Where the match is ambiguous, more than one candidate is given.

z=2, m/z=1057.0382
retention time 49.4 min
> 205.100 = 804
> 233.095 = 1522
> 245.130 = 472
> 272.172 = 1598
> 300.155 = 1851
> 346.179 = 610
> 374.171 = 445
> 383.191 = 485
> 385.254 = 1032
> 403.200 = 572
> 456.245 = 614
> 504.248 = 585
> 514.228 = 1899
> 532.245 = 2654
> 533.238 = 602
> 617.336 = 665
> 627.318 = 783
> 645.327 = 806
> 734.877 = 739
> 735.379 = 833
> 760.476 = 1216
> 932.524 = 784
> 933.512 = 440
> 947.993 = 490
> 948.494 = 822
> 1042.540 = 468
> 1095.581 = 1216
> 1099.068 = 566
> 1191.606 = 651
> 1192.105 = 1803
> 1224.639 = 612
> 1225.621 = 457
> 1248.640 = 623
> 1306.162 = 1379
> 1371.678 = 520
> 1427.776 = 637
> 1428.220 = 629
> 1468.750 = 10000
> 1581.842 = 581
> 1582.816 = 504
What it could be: {"TMLGEIPFEYGDYIVIPR": "confident, 99%"}
Chemical formula: C99H149N21O28S; Precursor mass error: +0.8 ppm; Intensity explained: 75%; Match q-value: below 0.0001; Protein match: Homogentisate 12-dioxygenase (Celly_0865, F0RD10); Organism: Cellulophaga lytica; Neutral mass: 2112.062 Da
Assigned peaks:
  272.172 y2
  385.254 y3
  760.476 y6
  932.524 y8
  1095.581 y9
  1224.639 y10
  1371.678 y11
  1468.750 y12
  734.877 y12 2+
  1581.842 y13
  233.095 b2
  346.179 b3
  403.200 b4
  532.245 b5
  645.327 b6
  514.228 b5-H2O
  627.318 b6-H2O
  205.100 a2
  504.248 a5
  617.336 a6
  245.130 int ML
  300.155 int LGE
  374.171 int PFE
  735.379 y12 2+ 13C

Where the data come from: Organisms in this study: Cellulophaga lytica and Pseudosulfitobacter pseudonitzschiae. Conditions of this sample: material: cells from agar colonies; medium: RMAR agar (1.2% agar). Protein digestion was performed with trypsin. For these measurements the instrument was Orbitrap Exploris 480 and fragmentation was done by HCD.